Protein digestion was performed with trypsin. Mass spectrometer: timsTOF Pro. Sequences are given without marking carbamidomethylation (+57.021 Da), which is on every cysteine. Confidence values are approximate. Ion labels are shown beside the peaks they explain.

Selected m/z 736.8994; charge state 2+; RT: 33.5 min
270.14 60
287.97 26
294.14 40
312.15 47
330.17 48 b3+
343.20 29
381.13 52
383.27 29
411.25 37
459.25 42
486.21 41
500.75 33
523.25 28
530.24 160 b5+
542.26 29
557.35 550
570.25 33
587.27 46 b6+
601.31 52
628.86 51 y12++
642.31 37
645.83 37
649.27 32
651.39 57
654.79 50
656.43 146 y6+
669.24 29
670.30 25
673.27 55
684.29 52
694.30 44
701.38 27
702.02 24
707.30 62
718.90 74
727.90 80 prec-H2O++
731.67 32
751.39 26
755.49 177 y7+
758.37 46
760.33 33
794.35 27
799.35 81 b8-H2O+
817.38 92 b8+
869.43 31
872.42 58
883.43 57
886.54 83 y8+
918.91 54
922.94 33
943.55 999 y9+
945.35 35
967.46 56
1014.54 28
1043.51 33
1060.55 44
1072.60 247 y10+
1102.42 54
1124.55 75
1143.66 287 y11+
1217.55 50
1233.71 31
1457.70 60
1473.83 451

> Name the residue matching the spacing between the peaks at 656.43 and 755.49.
Delta = 99.06; match: valine (V) (residue mass 99.07).

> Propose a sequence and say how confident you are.
1) ESLAEGMVVPVTIK, probability 99%